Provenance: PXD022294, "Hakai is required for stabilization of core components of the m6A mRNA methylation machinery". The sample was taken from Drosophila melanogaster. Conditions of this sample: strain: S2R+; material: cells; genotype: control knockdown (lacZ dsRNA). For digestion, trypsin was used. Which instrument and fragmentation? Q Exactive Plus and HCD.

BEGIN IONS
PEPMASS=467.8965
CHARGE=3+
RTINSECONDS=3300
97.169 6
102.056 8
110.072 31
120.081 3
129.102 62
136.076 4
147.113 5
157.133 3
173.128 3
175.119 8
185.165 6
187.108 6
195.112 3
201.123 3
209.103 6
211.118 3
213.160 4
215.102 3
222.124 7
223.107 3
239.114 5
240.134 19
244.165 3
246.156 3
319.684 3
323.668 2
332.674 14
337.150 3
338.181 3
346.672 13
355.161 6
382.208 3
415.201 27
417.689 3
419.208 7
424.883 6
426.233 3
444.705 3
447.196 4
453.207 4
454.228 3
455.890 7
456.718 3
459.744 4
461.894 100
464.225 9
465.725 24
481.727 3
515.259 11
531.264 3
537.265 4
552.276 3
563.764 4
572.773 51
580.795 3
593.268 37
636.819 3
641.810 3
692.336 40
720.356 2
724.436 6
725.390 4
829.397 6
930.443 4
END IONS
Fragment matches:
| m/z | ion |
|---|---|
| 461.89 | precursor-H2O³⁺ |
| 572.77 | y(9)²⁺ |
| 692.34 | y(5) |
| 593.27 | y(4) |
| 110.07 | immonium H |
| 415.20 | y(6)²⁺ |
| 465.73 | y(7)²⁺ |
| 240.13 | b(2)-H2O |
| 346.67 | y(5)²⁺ |
| 515.26 | y(8)²⁺ |
| 464.23 | y(3) |
| 175.12 | y(1) |
| 102.06 | a(1) |
| 829.40 | y(6) |
| 187.11 | DV-CO internal |
| 424.88 | y(10)³⁺ |
| 355.16 | b(3)-H2O |
| 239.11 | TH internal |
| 447.20 | y(3)-NH3 |
| 930.44 | y(7) |
| 453.21 | DVTH internal |
| 563.76 | y(9)-H2O²⁺ |
| 201.12 | VT internal |
| 173.13 | VT-CO internal |
| 215.10 | DV internal |
| 454.23 | b(4)-H2O |
| 636.82 | y(10)²⁺ |
| 456.72 | y(7)-H2O²⁺ |
| 211.12 | TH-CO internal |
| 246.16 | y(2) |
| 338.18 | VTH internal |
Top candidate: EKDVTHVEW(diox)AR - high
Formula: C60H92N18O21 | Error: -0.5 ppm | Explained intensity: 70% | Backbone bonds with an ion: 10 of 10 | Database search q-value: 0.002 | Source protein: Adenylyl cyclase-associated protein (capt, Q9VPX6) | Position in protein: 492-502 | Order not shown by the fragments: none